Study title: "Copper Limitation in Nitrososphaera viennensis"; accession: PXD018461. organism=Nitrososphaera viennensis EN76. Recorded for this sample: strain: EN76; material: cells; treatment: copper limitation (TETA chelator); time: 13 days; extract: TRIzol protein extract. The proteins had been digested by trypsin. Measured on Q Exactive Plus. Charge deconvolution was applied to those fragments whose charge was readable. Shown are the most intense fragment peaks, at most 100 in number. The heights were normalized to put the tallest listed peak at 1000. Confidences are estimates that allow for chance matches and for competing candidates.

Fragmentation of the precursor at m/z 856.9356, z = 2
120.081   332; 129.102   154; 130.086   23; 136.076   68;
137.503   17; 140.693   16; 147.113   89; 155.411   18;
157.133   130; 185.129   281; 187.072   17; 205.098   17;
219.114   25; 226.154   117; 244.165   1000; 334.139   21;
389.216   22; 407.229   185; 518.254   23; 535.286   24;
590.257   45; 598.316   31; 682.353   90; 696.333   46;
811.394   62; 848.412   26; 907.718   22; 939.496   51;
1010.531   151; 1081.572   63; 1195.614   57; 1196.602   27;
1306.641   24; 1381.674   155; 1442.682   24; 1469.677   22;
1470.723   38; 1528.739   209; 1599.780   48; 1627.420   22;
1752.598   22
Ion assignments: y1 at 147.113 | y2 at 244.165 | y3 at 407.229 | y4 at 535.286 | y5 at 682.353 | y6 at 811.394 | y7 at 939.496 | y8 at 1010.531 | y9 at 1081.572 | y10 at 1195.614 | y10 2+ at 598.316 | y12 at 1381.674 | y13 at 1528.739 | y14 at 1599.780 | b2 at 185.129 | b4 at 389.216 | b5 at 518.254 | b12 at 1306.641 | y1-H2O at 129.102 | y1-NH3 at 130.086 | y2-H2O at 226.154 | a2 at 157.133 | prec-NH3 2+ at 848.412 | internal-GE at 187.072 | internal-FG at 205.098 | internal-AF at 219.114 | internal-FGE at 334.139 | F immonium at 120.081 | Y immonium at 136.076
Assignment: IAFGENAAKEFQYPK - 99%
Chemical formula: C80H117N19O23
Calculated monoisotopic mass: 1711.8570 Da
Matched intensity: 92%
From protein: Putative iron-containing alcohol dehydrogenase (NVIE_027580, A0A060HPH1)
Location: 10-24
Taxon: Nitrososphaera viennensis
Neutral mass: 1711.857 Da